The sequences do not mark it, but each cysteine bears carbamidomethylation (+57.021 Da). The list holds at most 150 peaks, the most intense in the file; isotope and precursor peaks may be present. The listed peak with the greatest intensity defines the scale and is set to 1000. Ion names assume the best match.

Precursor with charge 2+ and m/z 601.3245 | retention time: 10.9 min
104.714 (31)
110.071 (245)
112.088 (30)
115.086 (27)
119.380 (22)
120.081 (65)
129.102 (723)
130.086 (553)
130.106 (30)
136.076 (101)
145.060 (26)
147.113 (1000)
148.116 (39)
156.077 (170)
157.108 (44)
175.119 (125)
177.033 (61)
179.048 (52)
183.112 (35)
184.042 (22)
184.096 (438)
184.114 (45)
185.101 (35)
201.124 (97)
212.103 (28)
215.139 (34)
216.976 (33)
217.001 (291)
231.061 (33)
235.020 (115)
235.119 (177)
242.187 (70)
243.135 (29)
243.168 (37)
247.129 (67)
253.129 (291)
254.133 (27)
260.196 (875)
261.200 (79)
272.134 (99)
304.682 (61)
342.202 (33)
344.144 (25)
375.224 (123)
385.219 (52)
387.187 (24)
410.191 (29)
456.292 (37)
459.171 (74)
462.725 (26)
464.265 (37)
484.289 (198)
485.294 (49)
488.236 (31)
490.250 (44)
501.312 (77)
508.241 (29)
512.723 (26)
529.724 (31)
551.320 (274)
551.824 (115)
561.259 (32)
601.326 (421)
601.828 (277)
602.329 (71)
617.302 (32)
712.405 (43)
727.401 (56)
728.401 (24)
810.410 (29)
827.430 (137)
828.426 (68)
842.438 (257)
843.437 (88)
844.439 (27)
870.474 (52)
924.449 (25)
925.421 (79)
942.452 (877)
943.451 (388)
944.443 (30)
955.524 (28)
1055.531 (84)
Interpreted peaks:
112.088	immonium R-NH3
129.102	y1-H2O
130.086	y1-NH3
130.106	y1-H2O iso1
147.113	y1
148.116	y1 iso1
231.061	int(DD)
242.187	y2-H2O
243.168	y2-NH3
260.196	y2
261.200	y2 iso1
272.134	b2
344.144	int(K[+100.0160]D)
375.224	y3
385.219	b3
456.292	a4
459.171	int(K[+100.0160]DD)
462.725	b7-H2O++
484.289	b4
485.294	b4 iso1
490.250	y4
601.326	precursor++
601.828	precursor++ iso1
602.329	precursor++ iso2
712.405	b5
827.430	b6
828.426	b6 iso1
924.449	b7-H2O
925.421	b7-NH3
942.452	b7
943.451	b7 iso1
1055.531	b8
Plausible peptides:
1) RDLVK[+100.0160]DDIK 99%
Molecular formula: C51H88N14O19 | Precursor mass error: -0.5 ppm | Matched intensity: 62% | Bonds covered: 7 of 8 | Organism: Mus musculus | Observed mass: 1200.634 Da | Stretches of unproven order: R1-D2

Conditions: The sample originates from Mus musculus. Protease: trypsin. The mass spectrometer used was Q Exactive HF, with HCD as the fragmentation method.